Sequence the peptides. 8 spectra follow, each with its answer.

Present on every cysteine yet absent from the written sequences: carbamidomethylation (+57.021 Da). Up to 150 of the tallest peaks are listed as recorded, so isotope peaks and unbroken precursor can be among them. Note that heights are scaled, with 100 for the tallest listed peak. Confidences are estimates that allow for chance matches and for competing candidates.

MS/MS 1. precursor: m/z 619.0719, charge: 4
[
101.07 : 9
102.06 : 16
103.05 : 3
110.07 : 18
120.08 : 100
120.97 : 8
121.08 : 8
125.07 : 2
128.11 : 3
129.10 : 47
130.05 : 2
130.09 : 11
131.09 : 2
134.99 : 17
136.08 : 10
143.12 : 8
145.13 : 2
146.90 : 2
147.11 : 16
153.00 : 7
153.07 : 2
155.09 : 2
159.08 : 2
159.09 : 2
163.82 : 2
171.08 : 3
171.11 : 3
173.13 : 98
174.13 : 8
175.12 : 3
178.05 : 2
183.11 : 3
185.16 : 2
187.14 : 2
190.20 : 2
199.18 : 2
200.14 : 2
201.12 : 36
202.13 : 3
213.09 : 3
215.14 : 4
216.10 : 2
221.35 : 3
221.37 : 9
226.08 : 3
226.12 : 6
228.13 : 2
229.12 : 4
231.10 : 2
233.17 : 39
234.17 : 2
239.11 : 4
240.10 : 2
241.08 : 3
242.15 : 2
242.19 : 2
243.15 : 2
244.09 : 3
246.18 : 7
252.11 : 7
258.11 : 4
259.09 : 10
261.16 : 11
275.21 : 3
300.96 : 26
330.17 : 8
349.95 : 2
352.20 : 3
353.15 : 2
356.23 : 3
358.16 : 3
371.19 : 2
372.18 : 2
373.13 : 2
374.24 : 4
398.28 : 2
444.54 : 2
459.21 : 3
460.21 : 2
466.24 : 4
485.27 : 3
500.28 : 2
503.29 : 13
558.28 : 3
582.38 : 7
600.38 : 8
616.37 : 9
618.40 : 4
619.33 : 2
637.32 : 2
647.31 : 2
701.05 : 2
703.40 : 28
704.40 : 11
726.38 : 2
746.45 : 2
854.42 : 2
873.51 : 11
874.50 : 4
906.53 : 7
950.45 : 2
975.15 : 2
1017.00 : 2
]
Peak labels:
147.11	y1 +K
246.18	y2 +V
374.24	y3 +Q
503.29	y4 +E
616.37	y5 +L
703.40	y6 +S
873.51	y8 +GL
201.12	b2 +TV
330.17	b3 +E
459.21	b4 +E
558.28	b5 +V
129.10	y1-H2O
130.09	y1-NH3
356.23	y3-H2O
485.27	y4-H2O
183.11	b2-H2O
173.13	a2
143.12	LG-CO internal
159.08	TG internal
171.11	LG internal
200.14	QV-CO internal
216.10	NE-CO internal
226.08	NE-H2O internal
228.13	QV internal
229.12	VE internal
231.10	EE-CO internal
240.10	EQ-H2O internal
241.08	EE-H2O internal
244.09	NE internal
258.11	EQ internal
259.09	EE internal
358.16	VEE internal
101.07	immonium Q
102.06	immonium E
110.07	immonium H
120.08	immonium F
121.08	immonium F iso1
174.13	a2 iso1
202.13	b2 iso1
874.50	y8 iso1
Putative peptide: TVEEVLGHFGVNESTGLSLEQVK isolated at M+1, fairly high, 90%
PTMs: none | Formula: C108H174N28O38 | Monoisotopic mass: 2471.2544 Da | Matched intensity: 64%

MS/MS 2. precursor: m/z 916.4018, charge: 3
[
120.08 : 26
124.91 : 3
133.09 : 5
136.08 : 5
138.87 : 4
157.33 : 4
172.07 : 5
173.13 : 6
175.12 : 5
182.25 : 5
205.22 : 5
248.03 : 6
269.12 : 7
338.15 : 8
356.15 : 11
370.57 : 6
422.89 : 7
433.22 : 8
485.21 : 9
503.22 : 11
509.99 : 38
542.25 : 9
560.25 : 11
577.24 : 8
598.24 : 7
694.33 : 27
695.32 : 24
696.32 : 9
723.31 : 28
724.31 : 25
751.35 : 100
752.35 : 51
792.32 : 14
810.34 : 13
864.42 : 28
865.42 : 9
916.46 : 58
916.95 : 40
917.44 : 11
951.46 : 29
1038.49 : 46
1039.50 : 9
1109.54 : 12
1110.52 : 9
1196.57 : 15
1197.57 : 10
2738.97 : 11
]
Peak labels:
175.12	y1 +R
433.22	y5
694.33	y8 +GGF
751.35	y9 +G
864.42	y10 +L
951.46	y11 +S
1038.49	y12 +S
1109.54	y13 +A
1196.57	y14 +S
172.07	GGG internal
120.08	immonium F
136.08	immonium Y
752.35	y9 iso1
1039.50	y12 iso1
1197.57	y14 iso1
Putative peptide: [Acetyl]-GGGGSFGYSYGGGSGGGFSASSLGGGFGGGSR, fairly high, 90%
PTMs: acetylation on the N-terminus | Formula: C117H163N35O43 | Monoisotopic mass: 2746.1644 Da | Matched intensity: 47%

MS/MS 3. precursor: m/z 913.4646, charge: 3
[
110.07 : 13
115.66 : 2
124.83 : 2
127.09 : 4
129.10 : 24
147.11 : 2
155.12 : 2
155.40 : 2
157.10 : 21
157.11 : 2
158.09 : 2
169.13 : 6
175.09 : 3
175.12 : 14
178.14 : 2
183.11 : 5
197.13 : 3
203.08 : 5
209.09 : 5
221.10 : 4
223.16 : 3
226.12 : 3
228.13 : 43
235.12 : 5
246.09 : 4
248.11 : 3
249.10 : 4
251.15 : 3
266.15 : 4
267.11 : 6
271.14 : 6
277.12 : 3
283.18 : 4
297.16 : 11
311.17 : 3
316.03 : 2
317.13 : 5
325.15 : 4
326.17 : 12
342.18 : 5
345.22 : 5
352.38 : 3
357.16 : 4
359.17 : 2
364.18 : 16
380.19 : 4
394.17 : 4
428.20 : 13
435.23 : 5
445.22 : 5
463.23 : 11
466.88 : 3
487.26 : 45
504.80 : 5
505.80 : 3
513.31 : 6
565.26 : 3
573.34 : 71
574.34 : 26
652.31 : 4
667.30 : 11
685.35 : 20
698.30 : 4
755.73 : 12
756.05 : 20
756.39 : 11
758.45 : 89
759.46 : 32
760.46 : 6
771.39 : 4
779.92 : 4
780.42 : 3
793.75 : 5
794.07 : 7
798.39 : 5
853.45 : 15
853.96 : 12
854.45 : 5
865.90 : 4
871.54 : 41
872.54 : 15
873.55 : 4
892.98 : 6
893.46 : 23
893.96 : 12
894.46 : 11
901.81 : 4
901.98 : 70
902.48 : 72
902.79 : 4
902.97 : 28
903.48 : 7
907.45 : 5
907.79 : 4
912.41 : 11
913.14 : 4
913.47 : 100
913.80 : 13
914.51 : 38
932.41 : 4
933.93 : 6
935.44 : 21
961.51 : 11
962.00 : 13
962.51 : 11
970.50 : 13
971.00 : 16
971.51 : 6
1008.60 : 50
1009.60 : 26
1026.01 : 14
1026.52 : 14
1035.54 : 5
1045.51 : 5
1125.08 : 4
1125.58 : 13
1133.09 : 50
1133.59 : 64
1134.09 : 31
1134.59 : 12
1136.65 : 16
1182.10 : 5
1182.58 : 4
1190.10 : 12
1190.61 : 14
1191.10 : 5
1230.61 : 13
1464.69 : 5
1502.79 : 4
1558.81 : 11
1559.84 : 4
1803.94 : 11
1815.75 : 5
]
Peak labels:
175.12	y1 +R
573.34	y5
758.45	y7 +GK
871.54	y8 +I
1008.60	y9 +H
504.80	y9++
1136.65	y10 +Q
1558.81	y15
779.92	y15++
853.45	y16++ +F
901.98	y17++ +P
970.50	y18++ +H
1133.09	y21++ +PVE
1190.10	y22++ +N
157.10	b2 +GV
228.13	b3 +A
359.17	b4 +M
798.39	b8
935.44	b9 +H
1464.69	b15
933.93	b18++ +HQH
157.11	y1-H2O
158.09	y1-NH3
771.39	y15-NH3++
892.98	y17-H2O++
893.46	y17-NH3++
961.51	y18-H2O++
1026.01	y19-H2O++
652.31	b7-NH3
667.30	b14-NH3++
129.10	a2
907.45	parent-NH3+++
169.13	PV-CO internal
175.09	AM-CO internal
197.13	PV internal
203.08	AM internal
223.16	HI-CO internal
235.12	HP internal
246.09	MN internal
249.10	EH-H2O internal
251.15	HI internal
267.11	EH internal
283.18	GKP internal
311.17	NPV internal
317.13	AMN internal
326.17	PVE internal
463.23	PVEH internal
110.07	immonium H
574.34	y5 iso1
759.46	y7 iso1
760.46	y7 iso2
780.42	y15++ iso1
853.96	y16++ iso1
872.54	y8 iso1
873.55	y8 iso2
893.96	y17-NH3++ iso1
894.46	y17-NH3++ iso2
902.48	y17++ iso1
902.97	y17++ iso2
903.48	y17++ iso3
907.79	parent-NH3+++ iso1
971.00	y18++ iso1
971.51	y18++ iso2
1009.60	y9 iso1
1026.52	y19-H2O++ iso1
1133.59	y21++ iso1
1134.09	y21++ iso2
1134.59	y21++ iso3
1190.61	y22++ iso1
1191.10	y22++ iso2
Putative peptide: GVAMNPVEHPFGGGNHQHIGKPSTIR isolated at M+1, fairly high, 90%
PTMs: none | Formula: C119H185N39O34S | Monoisotopic mass: 2736.3667 Da | Matched intensity: 68%

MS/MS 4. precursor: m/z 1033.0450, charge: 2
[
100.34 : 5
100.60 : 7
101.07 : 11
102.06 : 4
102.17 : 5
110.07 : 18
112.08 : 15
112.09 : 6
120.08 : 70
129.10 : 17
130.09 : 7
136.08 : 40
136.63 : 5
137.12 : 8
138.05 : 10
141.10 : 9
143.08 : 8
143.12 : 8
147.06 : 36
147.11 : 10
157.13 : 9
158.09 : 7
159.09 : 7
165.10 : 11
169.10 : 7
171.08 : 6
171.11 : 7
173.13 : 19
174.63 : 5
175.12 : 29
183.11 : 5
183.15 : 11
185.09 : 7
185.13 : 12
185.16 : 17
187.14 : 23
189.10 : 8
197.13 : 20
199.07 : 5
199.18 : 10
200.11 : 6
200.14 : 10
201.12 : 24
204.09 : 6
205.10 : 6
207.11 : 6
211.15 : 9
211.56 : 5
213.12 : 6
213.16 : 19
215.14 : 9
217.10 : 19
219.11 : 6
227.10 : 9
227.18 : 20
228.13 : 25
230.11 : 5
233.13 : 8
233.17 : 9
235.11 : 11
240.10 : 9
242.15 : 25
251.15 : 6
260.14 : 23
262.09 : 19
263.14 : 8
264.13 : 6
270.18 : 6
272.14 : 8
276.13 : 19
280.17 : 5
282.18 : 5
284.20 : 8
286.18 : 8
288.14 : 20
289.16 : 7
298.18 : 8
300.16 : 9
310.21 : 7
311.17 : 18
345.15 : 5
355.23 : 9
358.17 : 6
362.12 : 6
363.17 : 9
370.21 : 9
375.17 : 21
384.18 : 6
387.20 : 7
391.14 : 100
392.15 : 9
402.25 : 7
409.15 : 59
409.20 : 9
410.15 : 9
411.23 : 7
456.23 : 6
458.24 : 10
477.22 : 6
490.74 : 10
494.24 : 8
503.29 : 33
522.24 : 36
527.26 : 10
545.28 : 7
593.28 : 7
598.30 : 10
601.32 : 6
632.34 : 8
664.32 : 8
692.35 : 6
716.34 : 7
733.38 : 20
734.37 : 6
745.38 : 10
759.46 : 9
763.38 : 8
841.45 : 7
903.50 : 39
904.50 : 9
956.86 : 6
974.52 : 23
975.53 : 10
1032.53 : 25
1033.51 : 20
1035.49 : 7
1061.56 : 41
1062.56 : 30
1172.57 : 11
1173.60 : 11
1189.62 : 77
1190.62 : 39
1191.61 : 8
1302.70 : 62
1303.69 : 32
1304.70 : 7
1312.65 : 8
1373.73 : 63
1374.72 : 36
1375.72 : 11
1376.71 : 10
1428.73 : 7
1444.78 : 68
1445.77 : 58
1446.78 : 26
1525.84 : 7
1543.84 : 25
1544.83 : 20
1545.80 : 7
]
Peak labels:
175.12	y1 +R
289.16	y2 +N
402.25	y3 +L
503.29	y4 +T
632.34	y5 +E
733.38	y6 +T
903.50	y8 +GL
974.52	y9 +A
1061.56	y10 +S
1189.62	y11 +Q
1302.70	y12 +I
1373.73	y13 +A
1444.78	y14 +A
1543.84	y15 +V
409.15	b3 +[Carbamyl]-FSM
522.24	b4 +L
692.35	b6 +VA
763.38	b7 +A
158.09	y1-NH3
272.14	y2-NH3
1172.57	y11-NH3
1525.84	y15-H2O
391.14	b3-H2O
494.24	a4
143.08	AA internal
143.12	VA-CO internal
157.13	AI-CO internal
171.11	VA internal
185.13	AI internal
185.16	LV-CO internal
187.14	LT-CO internal
197.13	LT-H2O internal
200.14	LN-CO internal
213.16	LV internal
215.14	LT internal
228.13	LN internal
242.15	IQ internal
284.20	LVA internal
355.23	LVAA internal
101.07	immonium Q
102.06	immonium E
112.09	immonium R-NH3
120.08	immonium F
392.15	b3-H2O iso1
410.15	b3 iso1
975.53	y9 iso1
1062.56	y10 iso1
1190.62	y11 iso1
1191.61	y11 iso2
1303.69	y12 iso1
1304.70	y12 iso2
1445.77	y14 iso1
1446.78	y14 iso2
1544.83	y15 iso1
Putative peptide: [Carbamyl]-FSMLVAAIQSAGLTETLNR, high, 99%
PTMs: carbamylation on the N-terminus | Formula: C89H149N25O29S | Monoisotopic mass: 2064.0674 Da | Matched intensity: 57%

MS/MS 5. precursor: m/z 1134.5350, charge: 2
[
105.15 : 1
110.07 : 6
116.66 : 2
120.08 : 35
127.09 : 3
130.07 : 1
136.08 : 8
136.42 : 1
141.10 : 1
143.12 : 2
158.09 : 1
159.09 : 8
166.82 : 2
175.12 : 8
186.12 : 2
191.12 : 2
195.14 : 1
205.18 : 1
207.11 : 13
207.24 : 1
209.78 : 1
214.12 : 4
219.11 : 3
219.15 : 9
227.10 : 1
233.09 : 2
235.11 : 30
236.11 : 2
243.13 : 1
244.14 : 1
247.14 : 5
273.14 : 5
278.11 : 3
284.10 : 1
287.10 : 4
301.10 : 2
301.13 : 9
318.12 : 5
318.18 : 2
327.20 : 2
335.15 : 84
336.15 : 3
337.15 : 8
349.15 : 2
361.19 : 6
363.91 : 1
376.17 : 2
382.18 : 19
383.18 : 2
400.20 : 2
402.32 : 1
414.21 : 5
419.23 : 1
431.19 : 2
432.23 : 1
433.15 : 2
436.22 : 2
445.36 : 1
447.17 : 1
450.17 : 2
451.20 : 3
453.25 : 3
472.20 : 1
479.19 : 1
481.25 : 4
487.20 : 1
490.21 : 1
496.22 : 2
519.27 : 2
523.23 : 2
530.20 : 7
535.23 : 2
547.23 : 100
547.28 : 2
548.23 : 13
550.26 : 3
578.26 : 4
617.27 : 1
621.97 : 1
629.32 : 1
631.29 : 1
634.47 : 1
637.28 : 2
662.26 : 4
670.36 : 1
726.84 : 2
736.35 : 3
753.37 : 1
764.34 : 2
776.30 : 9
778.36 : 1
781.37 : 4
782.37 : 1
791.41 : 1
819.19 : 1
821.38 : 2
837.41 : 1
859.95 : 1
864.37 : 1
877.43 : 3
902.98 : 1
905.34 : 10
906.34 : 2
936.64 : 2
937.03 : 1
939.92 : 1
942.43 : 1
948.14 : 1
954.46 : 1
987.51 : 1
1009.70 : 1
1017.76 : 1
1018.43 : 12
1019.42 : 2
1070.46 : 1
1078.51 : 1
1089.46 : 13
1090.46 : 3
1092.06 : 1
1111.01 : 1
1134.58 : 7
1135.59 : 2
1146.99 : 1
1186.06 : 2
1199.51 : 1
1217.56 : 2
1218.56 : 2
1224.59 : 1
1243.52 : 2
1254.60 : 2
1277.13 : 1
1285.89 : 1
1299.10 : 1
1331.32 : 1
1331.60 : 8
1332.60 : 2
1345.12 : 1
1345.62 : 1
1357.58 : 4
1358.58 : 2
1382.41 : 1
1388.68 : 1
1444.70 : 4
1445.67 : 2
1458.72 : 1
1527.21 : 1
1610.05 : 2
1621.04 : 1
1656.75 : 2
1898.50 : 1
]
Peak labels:
175.12	y1 +R
335.15	y2 +C
450.17	y3 +D
547.23	y4 +P
662.26	y5 +D
776.30	y6 +N
905.34	y7 +E
1018.43	y8 +L
1089.46	y9 +A
235.11	b2 +YA
382.18	b3 +F
481.25	b4 +V
781.37	b6 +NW
158.09	y1-NH3
318.12	y2-NH3
433.15	y3-NH3
530.20	y4-NH3
1357.58	y11-NH3
1656.75	y13-NH3
578.26	b5-NH3
764.34	b6-NH3
877.43	b7-NH3
207.11	a2
453.25	a4
753.37	a6
186.12	VN-CO internal
191.12	AF-CO internal
214.12	VN internal
219.11	AF internal
219.15	FV-CO internal
243.13	LE internal
247.14	FV internal
273.14	NW-CO internal
301.13	NW internal
318.18	AFV internal
361.19	FVN internal
400.20	VNW internal
414.21	NWI internal
432.23	AFVN internal
120.08	immonium F
136.08	immonium Y
159.09	immonium W
236.11	b2 iso1
336.15	y2 iso1
383.18	b3 iso1
548.23	y4 iso1
782.37	b6 iso1
906.34	y7 iso1
1019.42	y8 iso1
1090.46	y9 iso1
1358.58	y11-NH3 iso1
Putative peptide: YAFVNWINK[Carbamyl]ALENDPDCR, high, 99%
PTMs: carbamylation on K9 | Formula: C100H146N28O31S | Monoisotopic mass: 2267.0430 Da | Matched intensity: 73%

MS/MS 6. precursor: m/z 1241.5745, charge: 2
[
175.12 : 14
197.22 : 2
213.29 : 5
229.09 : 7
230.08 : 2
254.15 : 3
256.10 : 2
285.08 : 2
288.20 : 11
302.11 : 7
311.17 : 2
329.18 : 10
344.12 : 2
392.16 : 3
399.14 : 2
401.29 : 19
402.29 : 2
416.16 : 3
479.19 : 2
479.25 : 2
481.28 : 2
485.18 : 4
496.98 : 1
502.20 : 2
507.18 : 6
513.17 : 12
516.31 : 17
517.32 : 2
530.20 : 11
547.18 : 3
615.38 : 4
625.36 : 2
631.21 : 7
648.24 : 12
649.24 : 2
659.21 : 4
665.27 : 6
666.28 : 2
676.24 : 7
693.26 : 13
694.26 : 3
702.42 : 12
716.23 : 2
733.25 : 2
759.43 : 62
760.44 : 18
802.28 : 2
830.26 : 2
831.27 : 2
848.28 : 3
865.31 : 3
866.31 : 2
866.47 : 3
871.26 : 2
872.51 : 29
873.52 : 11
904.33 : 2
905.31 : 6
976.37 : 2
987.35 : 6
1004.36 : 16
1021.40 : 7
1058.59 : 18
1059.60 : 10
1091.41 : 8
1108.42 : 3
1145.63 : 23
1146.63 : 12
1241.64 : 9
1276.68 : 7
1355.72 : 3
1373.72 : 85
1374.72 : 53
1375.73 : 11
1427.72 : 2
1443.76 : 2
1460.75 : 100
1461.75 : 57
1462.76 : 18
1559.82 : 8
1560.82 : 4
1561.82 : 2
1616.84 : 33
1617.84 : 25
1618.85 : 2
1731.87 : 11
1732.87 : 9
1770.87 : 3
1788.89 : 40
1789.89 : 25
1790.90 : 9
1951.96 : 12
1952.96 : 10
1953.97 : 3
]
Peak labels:
175.12	y1 +R
288.20	y2 +L
401.29	y3 +I
516.31	y4 +D
615.38	y5 +V
702.42	y6 +S
759.43	y7 +G
872.51	y8 +I
1058.59	y9 +W
1145.63	y10 +S
1276.68	y11 +M
1373.72	y12 +P
1460.75	y13 +S
1559.82	y14 +V
1616.84	y15 +G
1731.87	y16 +D
1788.89	y17 +G
1951.96	y18 +Y
302.11	b2 +WD
416.16	b3 +N
530.20	b4 +N
693.26	b5 +Y
865.31	b7 +GD
1021.40	b9 +GV
1108.42	b10 +S
1355.72	y12-H2O
1770.87	y17-H2O
513.17	b4-NH3
676.24	b5-NH3
733.25	b6-NH3
848.28	b7-NH3
905.31	b8-NH3
1004.36	b9-NH3
1091.41	b10-NH3
502.20	a4
665.27	a5
229.09	NN internal
230.08	DN internal
344.12	DNN internal
392.16	NNY internal
507.18	DNNY internal
402.29	y3 iso1
517.32	y4 iso1
694.26	b5 iso1
760.44	y7 iso1
866.31	b7 iso1
873.52	y8 iso1
1059.60	y9 iso1
1146.63	y10 iso1
1374.72	y12 iso1
1375.73	y12 iso2
1461.75	y13 iso1
1462.76	y13 iso2
1560.82	y14 iso1
1561.82	y14 iso2
1617.84	y15 iso1
1618.85	y15 iso2
1732.87	y16 iso1
1789.89	y17 iso1
1790.90	y17 iso2
1952.96	y18 iso1
1953.97	y18 iso2
Putative peptide: WDNNYGDGVSPMSWIGSVDILR isolated at M+1, fairly high, 90%
PTMs: none | Formula: C110H161N29O35S | Monoisotopic mass: 2480.1431 Da | Matched intensity: 90%

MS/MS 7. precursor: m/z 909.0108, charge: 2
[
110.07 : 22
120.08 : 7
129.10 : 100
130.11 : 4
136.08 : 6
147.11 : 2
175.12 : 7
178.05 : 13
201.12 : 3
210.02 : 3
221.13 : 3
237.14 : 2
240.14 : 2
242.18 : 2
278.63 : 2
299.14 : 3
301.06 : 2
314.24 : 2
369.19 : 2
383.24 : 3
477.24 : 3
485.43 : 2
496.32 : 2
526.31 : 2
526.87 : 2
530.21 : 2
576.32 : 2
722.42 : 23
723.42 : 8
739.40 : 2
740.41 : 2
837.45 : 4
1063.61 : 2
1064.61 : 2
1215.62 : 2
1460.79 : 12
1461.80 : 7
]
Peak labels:
147.11	y1 +K
383.24	y3 +HV
496.32	y4 +L
722.42	y6 +PE
837.45	y7 +D
1063.61	y9 +LL
129.10	y1-H2O
201.12	a2
299.14	PSN internal
477.24	PELH internal
576.32	PELHV internal
110.07	immonium H
130.11	y1-H2O iso1
723.42	y6 iso1
1064.61	y9 iso1
Putative peptide: DLKPSNVLLDPELHVK, fairly high, 90%
PTMs: none | Formula: C82H137N21O25 | Monoisotopic mass: 1816.0094 Da | Matched intensity: 68%

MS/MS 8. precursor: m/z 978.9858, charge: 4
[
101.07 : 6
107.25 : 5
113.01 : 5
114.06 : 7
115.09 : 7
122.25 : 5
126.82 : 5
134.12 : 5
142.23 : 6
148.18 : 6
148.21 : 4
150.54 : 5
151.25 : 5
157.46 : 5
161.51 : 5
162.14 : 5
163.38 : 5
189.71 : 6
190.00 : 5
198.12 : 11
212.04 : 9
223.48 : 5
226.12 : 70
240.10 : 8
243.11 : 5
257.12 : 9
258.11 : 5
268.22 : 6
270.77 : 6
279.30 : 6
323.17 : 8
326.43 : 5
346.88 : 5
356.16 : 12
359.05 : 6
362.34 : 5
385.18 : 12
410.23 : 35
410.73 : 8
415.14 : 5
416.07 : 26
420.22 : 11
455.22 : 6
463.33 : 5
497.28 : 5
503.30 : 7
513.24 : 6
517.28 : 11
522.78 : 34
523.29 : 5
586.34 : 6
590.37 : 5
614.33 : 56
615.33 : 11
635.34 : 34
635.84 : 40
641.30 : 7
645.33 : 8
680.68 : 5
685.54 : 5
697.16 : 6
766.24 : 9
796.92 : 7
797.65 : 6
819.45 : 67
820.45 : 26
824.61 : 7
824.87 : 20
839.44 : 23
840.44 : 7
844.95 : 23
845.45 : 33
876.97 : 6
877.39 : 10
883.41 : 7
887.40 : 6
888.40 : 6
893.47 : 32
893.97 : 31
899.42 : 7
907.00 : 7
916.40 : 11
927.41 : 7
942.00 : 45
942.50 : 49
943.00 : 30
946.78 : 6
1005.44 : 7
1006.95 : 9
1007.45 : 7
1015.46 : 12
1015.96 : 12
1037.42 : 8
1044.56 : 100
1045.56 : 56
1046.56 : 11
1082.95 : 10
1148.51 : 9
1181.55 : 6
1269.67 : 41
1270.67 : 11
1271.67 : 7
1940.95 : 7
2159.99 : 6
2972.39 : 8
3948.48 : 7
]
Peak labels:
497.28	y4
819.45	y7 +PPQ
410.23	y7++
1044.56	y9 +PQ
522.78	y9++
1269.67	y11 +PQ
635.34	y11++
844.95	y15++
893.47	y16++ +P
942.00	y17++ +P
877.39	b8
1005.44	b9 +Q
323.17	QPP internal
385.18	QQQ internal
420.22	QPPP internal
513.24	QQQQ internal
517.28	PPPPQ internal
614.33	PPPPPQ internal
645.33	PPPQPQ internal
101.07	immonium Q
410.73	y7++ iso1
523.29	y9++ iso1
615.33	PPPPPQ internal iso1
635.84	y11++ iso1
820.45	y7 iso1
845.45	y15++ iso1
893.97	y16++ iso1
942.50	y17++ iso1
943.00	y17++ iso2
1045.56	y9 iso1
1046.56	y9 iso2
1270.67	y11 iso1
1271.67	y11 iso2
Putative peptide: MTPSGFQQQQQQQQQQQPPPPPQPQPQPPQPQPR isolated at M+1, fairly high, 90%
PTMs: none | Formula: C169H259N53O53S | Monoisotopic mass: 3910.8922 Da | Matched intensity: 59%

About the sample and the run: This sample is of Homo sapiens origin. Peptides were generated by digestion with trypsin. The technique used to fragment the peptides was HCD.